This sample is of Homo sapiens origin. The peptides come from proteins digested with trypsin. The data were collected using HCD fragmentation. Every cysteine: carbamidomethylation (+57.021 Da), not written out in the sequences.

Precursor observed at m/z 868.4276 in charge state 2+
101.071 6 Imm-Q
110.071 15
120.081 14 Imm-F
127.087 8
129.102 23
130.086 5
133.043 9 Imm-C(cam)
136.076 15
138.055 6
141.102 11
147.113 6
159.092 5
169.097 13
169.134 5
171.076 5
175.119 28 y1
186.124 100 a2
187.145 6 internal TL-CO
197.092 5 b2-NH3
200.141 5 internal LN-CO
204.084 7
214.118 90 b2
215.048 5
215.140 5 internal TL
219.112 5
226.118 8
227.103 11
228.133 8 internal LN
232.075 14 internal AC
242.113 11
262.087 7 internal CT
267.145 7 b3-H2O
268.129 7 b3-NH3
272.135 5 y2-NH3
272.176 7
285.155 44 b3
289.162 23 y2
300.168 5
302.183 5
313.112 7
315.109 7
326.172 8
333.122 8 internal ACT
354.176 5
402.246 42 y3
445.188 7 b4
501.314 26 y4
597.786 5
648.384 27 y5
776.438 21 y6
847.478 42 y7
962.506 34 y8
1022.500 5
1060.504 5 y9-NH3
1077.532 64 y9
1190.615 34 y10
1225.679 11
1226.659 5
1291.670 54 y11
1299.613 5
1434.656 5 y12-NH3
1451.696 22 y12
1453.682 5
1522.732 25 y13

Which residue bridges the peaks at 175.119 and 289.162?
The residue mass of asparagine (N) is 114.043, which matches the gap of 114.043.

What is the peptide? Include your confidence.
NVACTLDDAQFVLNR
Posterior probability: 99%
Alternative assignments: none

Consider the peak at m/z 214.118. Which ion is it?
At m/z 214.118: b2, corresponding to the first 2 residues (NV), charge 1+.

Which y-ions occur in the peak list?
y1, y2, y3, y4, y5, y6, y7, y8, y9, y10, y11, y12 and y13.

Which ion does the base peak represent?
Ion a2 is the peak at m/z 186.124: the first 2 residues (NV), charge 1+, minus CO.